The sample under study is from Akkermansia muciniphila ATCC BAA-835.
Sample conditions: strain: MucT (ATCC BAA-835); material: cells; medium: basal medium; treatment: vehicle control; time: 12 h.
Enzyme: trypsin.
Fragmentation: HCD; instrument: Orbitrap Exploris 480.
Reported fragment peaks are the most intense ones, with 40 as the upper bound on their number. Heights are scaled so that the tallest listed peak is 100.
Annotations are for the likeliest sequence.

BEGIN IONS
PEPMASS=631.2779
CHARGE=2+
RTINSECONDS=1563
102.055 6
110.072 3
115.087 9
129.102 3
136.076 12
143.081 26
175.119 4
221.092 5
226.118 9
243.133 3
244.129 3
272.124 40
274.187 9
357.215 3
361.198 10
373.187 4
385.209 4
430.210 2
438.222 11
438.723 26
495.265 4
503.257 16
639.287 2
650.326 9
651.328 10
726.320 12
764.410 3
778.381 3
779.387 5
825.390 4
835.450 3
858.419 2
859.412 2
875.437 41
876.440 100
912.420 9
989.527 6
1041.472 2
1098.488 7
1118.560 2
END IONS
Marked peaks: 102.055 [imm. E], 136.076 [imm. Y], 175.119 [y1], 221.092 [b2], 361.198 [y2], 639.287 [y4], 726.320 [y5], 825.390 [y6], 912.420 [y7], 1041.472 [y8], 1098.488 [y9]
Interpretation: YGESVSYDWR [firm]
Mods: none
Error: +0.1 ppm
Species: Akkermansia muciniphila
Apparently also in the isolation window: AAELPQFPGSSR [z=2] - 143.081 [b2], 272.124 [b3], 385.209 [b4], 503.257 [y5], 650.326 [y6], 778.381 [y7], 875.437 [y8]